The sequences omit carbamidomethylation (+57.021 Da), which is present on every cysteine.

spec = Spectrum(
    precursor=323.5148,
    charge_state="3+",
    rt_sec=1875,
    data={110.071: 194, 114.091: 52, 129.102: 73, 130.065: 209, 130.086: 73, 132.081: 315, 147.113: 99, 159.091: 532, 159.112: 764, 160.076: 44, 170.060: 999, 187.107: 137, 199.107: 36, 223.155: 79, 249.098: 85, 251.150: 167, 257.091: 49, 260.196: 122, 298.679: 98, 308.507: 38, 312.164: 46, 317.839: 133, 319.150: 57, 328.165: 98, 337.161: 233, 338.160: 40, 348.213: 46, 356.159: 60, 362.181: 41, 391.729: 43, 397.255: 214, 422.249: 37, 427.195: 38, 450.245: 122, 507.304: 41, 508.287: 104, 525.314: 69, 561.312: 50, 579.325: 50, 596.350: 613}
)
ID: WSVAQHLK, 99%
Mods: none; Cleavages seen: 7 of 7
Fragment annotation: 596.350: y5, 159.091: immonium W, 337.161: int. AQH, 397.255: y3, 110.071: immonium H, 317.839: precursor-17^3+, 260.196: y2, 450.245: int. AQHL, 508.287: y4-17, 147.113: y1, 298.679: y5^2+, 129.102: y1-18, 130.086: y1-17, 525.314: y4, 579.325: y5-17, 348.213: y6^2+, 391.729: y7^2+, 507.304: y4-18

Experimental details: The sample analysed here came from Homo sapiens. Fragmentation was done with HCD.